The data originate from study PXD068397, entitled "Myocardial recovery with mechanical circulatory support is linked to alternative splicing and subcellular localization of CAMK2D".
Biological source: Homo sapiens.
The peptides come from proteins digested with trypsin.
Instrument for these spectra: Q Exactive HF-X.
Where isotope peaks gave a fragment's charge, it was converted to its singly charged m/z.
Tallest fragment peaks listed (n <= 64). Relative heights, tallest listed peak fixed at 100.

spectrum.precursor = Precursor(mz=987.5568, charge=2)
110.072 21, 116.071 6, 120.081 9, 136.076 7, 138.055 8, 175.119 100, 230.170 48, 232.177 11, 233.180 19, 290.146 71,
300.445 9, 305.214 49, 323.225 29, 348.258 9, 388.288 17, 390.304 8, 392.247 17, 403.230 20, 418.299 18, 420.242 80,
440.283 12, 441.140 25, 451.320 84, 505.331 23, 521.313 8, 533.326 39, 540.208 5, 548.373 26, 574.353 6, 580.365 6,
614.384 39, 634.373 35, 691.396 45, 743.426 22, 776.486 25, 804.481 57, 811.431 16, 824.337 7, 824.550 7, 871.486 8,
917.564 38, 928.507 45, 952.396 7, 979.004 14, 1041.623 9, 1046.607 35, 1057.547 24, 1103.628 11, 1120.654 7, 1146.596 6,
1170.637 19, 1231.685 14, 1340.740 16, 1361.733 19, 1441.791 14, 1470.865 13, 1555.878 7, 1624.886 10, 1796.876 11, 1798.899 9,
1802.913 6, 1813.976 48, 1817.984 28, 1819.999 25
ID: (tmtpro)-DITGLLEGQEYK(tmtpro)
Conf.: confident
Mods: a TMTpro tag on the N-terminus and a TMTpro tag on K12 | Precursor mass error: +1.2 ppm | Backbone bonds with an ion: 11 of 11 | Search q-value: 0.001 | Cleavage: one end was not made by the enzyme
Identified fragments:
110.072 21 n/a, 116.071 6 n/a, 120.081 9 n/a, 136.076 7 Imm-Y, 138.055 8 n/a, 175.119 100 n/a, 230.170 48 n/a, 232.177 11 n/a, 233.180 19 n/a, 290.146 71 n/a,
300.445 9 n/a, 305.214 49 tag ion, 323.225 29 n/a, 348.258 9 n/a, 388.288 17 n/a, 390.304 8 n/a, 392.247 17 a1, 403.230 20 n/a, 418.299 18 n/a, 420.242 80 b1,
440.283 12 n/a, 441.140 25 n/a, 451.320 84 y1, 505.331 23 a2, 521.313 8 n/a, 533.326 39 b2, 540.208 5 n/a, 548.373 26 n/a, 574.353 6 n/a, 580.365 6 n/a,
614.384 39 y2, 634.373 35 b3, 691.396 45 b4, 743.426 22 y3, 776.486 25 a5, 804.481 57 b5, 811.431 16 n/a, 824.337 7 n/a, 824.550 7 n/a, 871.486 8 y4,
917.564 38 b6, 928.507 45 y5, 952.396 7 n/a, 979.004 14 n/a, 1041.623 9 n/a, 1046.607 35 b7, 1057.547 24 y6, 1103.628 11 b8, 1120.654 7 n/a, 1146.596 6 n/a,
1170.637 19 y7, 1231.685 14 b9, 1340.740 16 y9, 1361.733 19 n/a, 1441.791 14 y10, 1470.865 13 n/a, 1555.878 7 n/a, 1624.886 10 n/a, 1796.876 11 n/a, 1798.899 9 n/a,
1802.913 6 n/a, 1813.976 48 n/a, 1817.984 28 n/a, 1819.999 25 n/a